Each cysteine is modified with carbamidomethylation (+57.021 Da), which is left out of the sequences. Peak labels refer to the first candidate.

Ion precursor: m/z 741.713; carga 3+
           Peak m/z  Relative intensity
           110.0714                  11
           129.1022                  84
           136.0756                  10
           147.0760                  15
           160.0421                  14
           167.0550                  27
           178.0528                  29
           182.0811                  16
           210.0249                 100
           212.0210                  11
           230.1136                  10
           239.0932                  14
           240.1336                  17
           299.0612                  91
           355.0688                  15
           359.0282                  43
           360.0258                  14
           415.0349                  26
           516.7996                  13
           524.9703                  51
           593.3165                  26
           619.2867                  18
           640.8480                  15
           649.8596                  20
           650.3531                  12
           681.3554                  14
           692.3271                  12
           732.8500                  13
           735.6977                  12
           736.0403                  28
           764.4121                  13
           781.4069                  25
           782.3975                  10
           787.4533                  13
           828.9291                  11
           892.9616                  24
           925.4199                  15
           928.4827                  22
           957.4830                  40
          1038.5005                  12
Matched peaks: Y immonium 136.0756, y2-NH3²⁺ 147.0760, y1 182.0811, b10²⁺ 593.3165, b11-H2O²⁺ 640.8480, b11²⁺ 649.8596, prec-NH3³⁺ 736.0403, b13²⁺ 764.4121, b15²⁺ 892.9616, y7 925.4199, b8 928.4827, b16²⁺ 957.4830, y8 1038.5005
Candidate peptides:
1) SALERQKDEKITQQEEKY (90%)
Mods: none
Matched intensity: 26%
Bond coverage: 7 of 17
Protein: RB1-inducible coiled-coil protein 1 (RB1CC1, Q8TDY2)
Neutral mass: 2222.117 Da
Stretches of unproven order: S1-D8, E9-K10, T12-Q13, Q14-E15

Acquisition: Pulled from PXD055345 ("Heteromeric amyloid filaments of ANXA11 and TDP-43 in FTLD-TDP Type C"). The specimen is from Homo sapiens. Sample conditions: material: prefrontal cortex, sarkosyl-insoluble filament extract; clinical group: FTLD-TDP type C; extract: sarkosyl-insoluble, chymotrypsin digest; fraction: 1. Protease: chymotrypsin. Instrument and fragmentation method: Q Exactive Plus, HCD.